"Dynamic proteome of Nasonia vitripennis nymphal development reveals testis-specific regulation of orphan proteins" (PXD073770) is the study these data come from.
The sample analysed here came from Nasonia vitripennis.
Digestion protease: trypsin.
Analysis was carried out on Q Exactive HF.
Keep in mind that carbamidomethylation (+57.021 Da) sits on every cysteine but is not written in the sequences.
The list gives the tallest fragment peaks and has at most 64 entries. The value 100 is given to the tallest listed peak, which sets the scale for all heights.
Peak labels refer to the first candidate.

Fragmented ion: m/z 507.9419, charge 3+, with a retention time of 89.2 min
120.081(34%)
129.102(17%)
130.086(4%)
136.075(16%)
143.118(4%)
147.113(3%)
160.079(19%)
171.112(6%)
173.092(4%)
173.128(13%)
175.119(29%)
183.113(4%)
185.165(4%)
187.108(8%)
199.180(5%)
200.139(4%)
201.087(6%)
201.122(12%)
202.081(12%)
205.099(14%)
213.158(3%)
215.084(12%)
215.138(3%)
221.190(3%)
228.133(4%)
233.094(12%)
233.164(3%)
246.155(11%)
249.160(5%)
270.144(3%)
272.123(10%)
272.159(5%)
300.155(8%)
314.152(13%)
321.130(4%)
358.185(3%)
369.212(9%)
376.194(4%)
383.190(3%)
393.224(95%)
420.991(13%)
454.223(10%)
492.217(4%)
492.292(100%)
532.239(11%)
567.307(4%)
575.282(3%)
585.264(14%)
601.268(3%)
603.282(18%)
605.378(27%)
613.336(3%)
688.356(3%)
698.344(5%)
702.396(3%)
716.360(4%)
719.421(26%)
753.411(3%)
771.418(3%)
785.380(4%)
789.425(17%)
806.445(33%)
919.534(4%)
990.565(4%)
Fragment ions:
  175.119 y_1+
  246.155 y_2+
  393.224 y_3+
  492.292 y_4+
  605.378 y_5+
  719.421 y_6+
  806.445 y_7+
  919.534 y_8+
  990.565 y_9+
  233.094 b_2+
  532.239 b_5+
  603.282 b_6+
  716.360 b_7+
  376.194 y_3-NH3+
  702.396 y_6-NH3+
  789.425 y_7-NH3+
  215.084 b_2-H2O+
  314.152 b_3-H2O+
  585.264 b_6-H2O+
  698.344 b_7-H2O+
  785.380 b_8-H2O+
  205.099 a_2+
  575.282 a_6+
  143.118 internal-VA-CO
  171.112 internal-VA
  173.092 internal-AE-CO
  173.128 internal-TV-CO
  183.113 internal-TV-H2O
  185.165 internal-LV-CO
  200.139 internal-NL-CO
  201.087 internal-AE
  201.122 internal-TV
  202.081 internal-SN
  213.158 internal-LV
  228.133 internal-NL
  272.123 internal-AEA
  272.159 internal-TVA
  300.155 internal-VAE
  120.081 imm. F
Best hit: MTVAEALSNLVFAR
Confidence: 0.99
Close rivals: nothing close
Formula: C67H112N18O20S
Monoisotopic mass: 1520.8021 Da
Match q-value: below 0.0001
Protein: Phosphoribosylformylglycinamidine synthase (A0A7M7QV66)
Measured neutral mass: 1520.804 Da
Order taken from the database: M1-T2, V3-E5